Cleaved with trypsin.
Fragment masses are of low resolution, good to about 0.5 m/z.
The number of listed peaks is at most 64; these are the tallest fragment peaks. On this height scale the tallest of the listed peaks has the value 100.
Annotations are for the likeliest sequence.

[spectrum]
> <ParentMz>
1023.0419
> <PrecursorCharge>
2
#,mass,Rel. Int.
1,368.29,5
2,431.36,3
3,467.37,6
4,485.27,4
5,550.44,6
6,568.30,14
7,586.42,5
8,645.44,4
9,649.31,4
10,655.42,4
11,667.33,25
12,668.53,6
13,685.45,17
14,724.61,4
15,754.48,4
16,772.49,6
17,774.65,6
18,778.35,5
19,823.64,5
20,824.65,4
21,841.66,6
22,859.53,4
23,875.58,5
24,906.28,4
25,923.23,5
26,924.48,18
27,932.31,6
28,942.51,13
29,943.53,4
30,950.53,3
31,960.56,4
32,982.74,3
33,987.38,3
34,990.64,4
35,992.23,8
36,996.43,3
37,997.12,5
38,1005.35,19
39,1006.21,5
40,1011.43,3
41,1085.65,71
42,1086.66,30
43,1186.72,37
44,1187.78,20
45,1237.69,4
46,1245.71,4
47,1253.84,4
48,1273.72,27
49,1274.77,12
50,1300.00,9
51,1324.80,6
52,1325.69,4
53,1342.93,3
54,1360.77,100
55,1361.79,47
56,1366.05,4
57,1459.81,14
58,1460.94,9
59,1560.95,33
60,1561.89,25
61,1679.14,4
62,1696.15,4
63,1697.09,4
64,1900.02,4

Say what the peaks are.
431.36 = y4, 645.44 = y6, 774.65 = y7, 875.58 = y8, 1085.65 = y10, 1186.72 = y11, 1273.72 = y12, 1360.77 = y13, 1459.81 = y14, 1560.95 = y15, 923.23 = y19^2, 485.27 = b6, 586.42 = b7, 685.45 = b8, 772.49 = b9, 859.53 = b10, 960.56 = b11, 368.29 = b5-H2O, 467.37 = b6-H2O, 568.30 = b7-H2O, 667.33 = b8-H2O, 754.48 = b9-H2O, 942.51 = b11-H2O, 668.53 = b8-H2O+i, 943.53 = b11-H2O+i, 1086.66 = y10+i, 1187.78 = y11+i, 1274.77 = y12+i, 1361.79 = y13+i, 1460.94 = y14+i, 1561.89 = y15+i

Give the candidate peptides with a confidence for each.
  AEAGGVTVSSTPLTETIVNAK (prob. 0.99)